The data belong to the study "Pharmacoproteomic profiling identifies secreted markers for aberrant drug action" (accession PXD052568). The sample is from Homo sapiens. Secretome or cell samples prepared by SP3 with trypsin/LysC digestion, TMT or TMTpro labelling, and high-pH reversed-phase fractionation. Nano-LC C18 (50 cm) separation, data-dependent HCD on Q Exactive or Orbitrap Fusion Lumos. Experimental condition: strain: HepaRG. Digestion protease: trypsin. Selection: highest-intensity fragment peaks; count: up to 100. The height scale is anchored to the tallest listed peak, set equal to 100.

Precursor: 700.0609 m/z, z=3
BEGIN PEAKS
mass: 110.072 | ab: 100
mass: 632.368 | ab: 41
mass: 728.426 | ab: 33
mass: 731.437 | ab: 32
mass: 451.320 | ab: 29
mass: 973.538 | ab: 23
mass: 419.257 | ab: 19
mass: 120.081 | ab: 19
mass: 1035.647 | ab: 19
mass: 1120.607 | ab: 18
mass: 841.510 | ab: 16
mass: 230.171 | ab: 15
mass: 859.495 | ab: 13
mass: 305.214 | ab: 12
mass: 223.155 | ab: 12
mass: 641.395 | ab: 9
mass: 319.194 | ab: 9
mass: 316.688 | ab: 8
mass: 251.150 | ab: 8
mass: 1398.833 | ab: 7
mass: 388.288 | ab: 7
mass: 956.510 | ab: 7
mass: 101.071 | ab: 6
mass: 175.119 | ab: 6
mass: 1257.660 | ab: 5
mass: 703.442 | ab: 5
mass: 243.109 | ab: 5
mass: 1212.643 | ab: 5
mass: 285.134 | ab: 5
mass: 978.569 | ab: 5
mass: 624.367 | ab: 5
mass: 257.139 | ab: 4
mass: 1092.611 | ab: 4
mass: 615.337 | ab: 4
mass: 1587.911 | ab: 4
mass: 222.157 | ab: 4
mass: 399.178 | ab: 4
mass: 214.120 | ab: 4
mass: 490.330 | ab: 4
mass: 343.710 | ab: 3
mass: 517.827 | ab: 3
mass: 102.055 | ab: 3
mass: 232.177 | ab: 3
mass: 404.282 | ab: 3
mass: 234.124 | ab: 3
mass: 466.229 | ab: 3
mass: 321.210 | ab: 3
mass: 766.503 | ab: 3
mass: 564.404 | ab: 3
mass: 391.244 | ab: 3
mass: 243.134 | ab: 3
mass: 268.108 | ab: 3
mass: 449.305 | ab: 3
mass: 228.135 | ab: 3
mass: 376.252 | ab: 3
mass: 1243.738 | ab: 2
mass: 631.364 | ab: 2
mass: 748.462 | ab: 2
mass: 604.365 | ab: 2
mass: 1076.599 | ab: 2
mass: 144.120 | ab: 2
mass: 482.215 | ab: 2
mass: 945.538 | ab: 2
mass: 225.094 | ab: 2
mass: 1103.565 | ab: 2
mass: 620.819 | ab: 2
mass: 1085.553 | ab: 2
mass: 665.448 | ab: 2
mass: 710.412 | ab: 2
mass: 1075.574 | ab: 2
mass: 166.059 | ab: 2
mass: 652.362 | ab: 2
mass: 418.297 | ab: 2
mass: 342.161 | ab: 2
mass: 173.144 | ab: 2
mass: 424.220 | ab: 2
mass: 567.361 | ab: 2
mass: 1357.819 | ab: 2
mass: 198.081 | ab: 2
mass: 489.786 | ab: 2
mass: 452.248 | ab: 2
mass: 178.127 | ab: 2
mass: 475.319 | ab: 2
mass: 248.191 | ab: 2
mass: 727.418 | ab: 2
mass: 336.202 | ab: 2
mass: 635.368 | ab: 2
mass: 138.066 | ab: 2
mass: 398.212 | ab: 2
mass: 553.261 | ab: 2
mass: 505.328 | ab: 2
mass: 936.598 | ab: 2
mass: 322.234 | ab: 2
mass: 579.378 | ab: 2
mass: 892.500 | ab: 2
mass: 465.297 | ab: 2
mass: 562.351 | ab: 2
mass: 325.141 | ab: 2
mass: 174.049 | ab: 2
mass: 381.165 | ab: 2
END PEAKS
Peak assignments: imm(Q) (101.07), imm(H) (110.07), imm(F) (120.08), internal-VN (214.12), internal-HI-CO (223.16), internal-VQ (228.14), internal-QN (243.11), internal-HI (251.15), internal-FH-CO (257.14), internal-FH (285.13), cleaved tag (305.21), internal-NFH (399.18), b1+ (419.26), y1+ (451.32), y5++ (489.79), a2+ (490.33), b3-NH3+ (615.34), b8-NH3++ (620.82), y2-NH3+ (624.37), b3+ (632.37), y2+ (641.40), a4+ (703.44), y3-H2O+ (710.41), y3+ (728.43), b4+ (731.44), y4+ (841.51), b5+ (859.50), a6+ (945.54), b6-NH3+ (956.51), b6+ (973.54), y5+ (978.57), a7+ (1092.61), b7+ (1120.61), b8+ (1257.66)
Candidate: [+304.2071]-NVNVQNFHISW[+3.9949]K[+304.2071]
Reliability: 0.90
Modified residues: a TMTpro tag on the N-terminus, oxidation to kynurenine on W11 and a TMTpro tag on K12; Calculated mass: 2097.1617 Da; Share of listed intensity explained: 69%; Backbone bonds with an ion: 10 of 11; Protein: Alpha-actinin-4 (ACTN4, O43707); Residues: 182-193